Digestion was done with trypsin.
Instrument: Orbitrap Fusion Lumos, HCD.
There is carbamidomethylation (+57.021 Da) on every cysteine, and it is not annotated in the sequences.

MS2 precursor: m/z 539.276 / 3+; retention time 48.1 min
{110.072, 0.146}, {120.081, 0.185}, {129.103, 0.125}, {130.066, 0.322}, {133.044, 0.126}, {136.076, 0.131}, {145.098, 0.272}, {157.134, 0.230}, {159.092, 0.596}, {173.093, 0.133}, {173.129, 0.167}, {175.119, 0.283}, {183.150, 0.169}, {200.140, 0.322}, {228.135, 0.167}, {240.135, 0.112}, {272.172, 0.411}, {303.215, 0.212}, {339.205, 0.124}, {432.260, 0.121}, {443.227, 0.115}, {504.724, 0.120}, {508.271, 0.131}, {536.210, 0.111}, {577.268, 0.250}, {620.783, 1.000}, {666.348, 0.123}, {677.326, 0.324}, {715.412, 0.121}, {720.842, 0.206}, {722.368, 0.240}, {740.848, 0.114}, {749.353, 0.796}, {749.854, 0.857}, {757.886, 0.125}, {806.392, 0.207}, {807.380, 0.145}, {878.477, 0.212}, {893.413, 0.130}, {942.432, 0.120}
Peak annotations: 175.119 y1 +R; 715.412 y6; 878.477 y7 +Y; 508.271 y8 2+ +H; 722.368 y12 2+; 757.886 y13 2+ +A; 173.093 b2 +TA; 145.098 a2; 110.072 Imm-H; 136.076 Imm-Y
Ranked matches:
  TAEDALHYLQLADR [very likely, 90%]
Modified residues: none; Chemical formula: C70H110N20O24; Calculated monoisotopic mass: 1614.8002 Da; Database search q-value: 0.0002; Measured neutral mass: 1614.806 Da